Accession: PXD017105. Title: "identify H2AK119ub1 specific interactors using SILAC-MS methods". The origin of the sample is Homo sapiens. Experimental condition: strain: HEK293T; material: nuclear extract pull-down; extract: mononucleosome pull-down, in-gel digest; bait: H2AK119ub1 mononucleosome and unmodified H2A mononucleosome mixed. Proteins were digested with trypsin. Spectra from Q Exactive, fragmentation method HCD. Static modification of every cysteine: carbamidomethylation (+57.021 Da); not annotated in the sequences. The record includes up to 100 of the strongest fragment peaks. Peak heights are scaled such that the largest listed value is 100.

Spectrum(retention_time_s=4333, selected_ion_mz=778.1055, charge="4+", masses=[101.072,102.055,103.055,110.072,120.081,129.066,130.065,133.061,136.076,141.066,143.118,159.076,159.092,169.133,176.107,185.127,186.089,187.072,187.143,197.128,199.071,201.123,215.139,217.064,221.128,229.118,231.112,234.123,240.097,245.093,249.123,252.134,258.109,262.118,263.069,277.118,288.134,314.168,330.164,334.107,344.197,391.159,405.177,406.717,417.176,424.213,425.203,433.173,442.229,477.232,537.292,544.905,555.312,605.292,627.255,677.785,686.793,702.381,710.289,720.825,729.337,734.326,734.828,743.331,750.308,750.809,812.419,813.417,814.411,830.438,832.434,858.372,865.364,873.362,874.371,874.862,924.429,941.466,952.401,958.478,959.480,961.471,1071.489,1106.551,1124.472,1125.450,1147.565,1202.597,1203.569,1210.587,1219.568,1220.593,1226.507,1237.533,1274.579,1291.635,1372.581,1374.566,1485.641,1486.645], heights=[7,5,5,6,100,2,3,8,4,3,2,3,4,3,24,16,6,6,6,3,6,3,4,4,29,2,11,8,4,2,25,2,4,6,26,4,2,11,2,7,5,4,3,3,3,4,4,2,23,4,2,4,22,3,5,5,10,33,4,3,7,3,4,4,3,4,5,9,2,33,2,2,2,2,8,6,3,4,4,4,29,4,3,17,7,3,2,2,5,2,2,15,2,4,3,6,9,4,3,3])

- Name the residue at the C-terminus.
  The residue is arginine (R).

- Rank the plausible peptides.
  {"FTLDCTHPVEDGIM(ox)DAANFEQFLQER(+10)": "near certain"}

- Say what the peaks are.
  185.127 -> y1, 314.168 -> y2, 442.229 -> y3, 555.312 -> y4, 702.381 -> y5, 830.438 -> y6, 959.480 -> y7, 1106.551 -> y8, 1220.593 -> y9, 1291.635 -> y10, 249.123 -> b2, 477.232 -> b4, 1071.489 -> b9, 1372.581 -> b12, 686.793 -> b12^2, 743.331 -> b13^2, 874.371 -> b15^2, 424.213 -> y3-18, 425.203 -> y3-17, 812.419 -> y6-18, 813.417 -> y6-17, 406.717 -> y6-18^2, 941.466 -> y7-18, 1203.569 -> y9-17, 231.112 -> b2-18, 344.197 -> b3-18, 677.785 -> b12-18^2, 734.326 -> b13-18^2, 865.364 -> b15-18^2, 221.128 -> a2, 159.076 -> int DA-28, 169.133 -> int PV-28, 186.089 -> int AN, 187.072 -> int DA, 187.143 -> int TL-28, 197.128 -> int PV, 201.123 -> int LD-28, 215.139 -> int TL, 229.118 -> int LD, 234.123 -> int NF-28, 240.097 -> int EQ-18, 258.109 -> int EQ, 262.118 -> int NF, 263.069 -> int M(ox)D, 277.118 -> int FE, 330.164 -> int TLD, 334.107 -> int M(ox)DA, 391.159 -> int NFE, 405.177 -> int FEQ, 433.173 -> int DGIM(ox), 101.072 -> immonium Q, 102.055 -> immonium E, 110.072 -> immonium H, 120.081 -> immonium F, 734.828 -> b13-18^2 isotope

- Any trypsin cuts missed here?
  There are none.

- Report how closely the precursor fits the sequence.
  Calculated m/z: 778.1031; error: +3.1 ppm.

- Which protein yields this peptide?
  Large ribosomal subunit protein eL22 (RPL22, P35268), residues 21 to 46.

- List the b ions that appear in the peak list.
  b2, b4, b9, b12, b13 and b15.